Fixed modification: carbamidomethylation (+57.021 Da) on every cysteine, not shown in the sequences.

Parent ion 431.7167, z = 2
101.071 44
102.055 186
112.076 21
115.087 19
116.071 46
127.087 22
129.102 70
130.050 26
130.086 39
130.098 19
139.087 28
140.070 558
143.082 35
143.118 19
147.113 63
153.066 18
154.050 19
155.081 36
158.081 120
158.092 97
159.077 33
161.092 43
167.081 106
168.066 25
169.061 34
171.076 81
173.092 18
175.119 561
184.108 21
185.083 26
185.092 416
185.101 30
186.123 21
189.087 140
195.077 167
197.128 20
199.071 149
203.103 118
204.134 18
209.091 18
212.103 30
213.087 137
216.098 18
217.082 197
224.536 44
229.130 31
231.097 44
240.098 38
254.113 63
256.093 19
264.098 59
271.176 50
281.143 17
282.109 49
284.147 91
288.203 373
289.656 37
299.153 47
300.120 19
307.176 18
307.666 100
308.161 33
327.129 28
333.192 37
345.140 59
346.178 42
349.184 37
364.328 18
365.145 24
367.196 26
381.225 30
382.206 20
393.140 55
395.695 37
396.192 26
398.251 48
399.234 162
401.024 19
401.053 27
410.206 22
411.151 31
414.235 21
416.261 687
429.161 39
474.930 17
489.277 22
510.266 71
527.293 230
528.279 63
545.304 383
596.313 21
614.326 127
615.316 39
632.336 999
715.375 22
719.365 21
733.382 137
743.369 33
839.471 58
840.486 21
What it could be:
1) ETSEQLR: 99%
Mods: none
Molecular formula: C34H59N11O15
Calculated monoisotopic mass: 861.4192 Da
Mass error: -0.4 ppm
Matched intensity: 61%
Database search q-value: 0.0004
Residues the ladder does not order: none
Matched peaks:
* 175.119 = y1
* 288.203 = y2
* 416.261 = y3
* 545.304 = y4
* 632.336 = y5
* 733.382 = y6
* 367.196 = y6++
* 231.097 = b2
* 158.092 = y1-NH3
* 271.176 = y2-NH3
* 398.251 = y3-H2O
* 399.234 = y3-NH3
* 527.293 = y4-H2O
* 528.279 = y4-NH3
* 614.326 = y5-H2O
* 307.666 = y5-H2O++
* 308.161 = y5-NH3++
* 715.375 = y6-H2O
* 213.087 = b2-H2O
* 300.120 = b3-H2O
* 429.161 = b4-H2O
* 102.055 = a1
* 203.103 = a2
* 161.092 = internal-TS-CO
* 171.076 = internal-TS-H2O
* 189.087 = internal-TS
* 199.071 = internal-SE-H2O
* 217.082 = internal-SE
* 327.129 = internal-SEQ-H2O
* 345.140 = internal-SEQ
* 101.071 = Q immonium

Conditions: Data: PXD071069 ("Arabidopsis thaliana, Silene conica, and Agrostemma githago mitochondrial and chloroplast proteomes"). Experimental condition: organism: Arabidopsis thaliana; strain: Col-0; material: purified chloroplasts from rosette leaves; time: about 9 weeks after sowing; medium: potting mix, short day (10 h light); extract: PreOmics iST lysis, S-trap tryptic digest. The peptides result from digestion with trypsin. Instrument used: Q Exactive HF. Fragmentation used: HCD.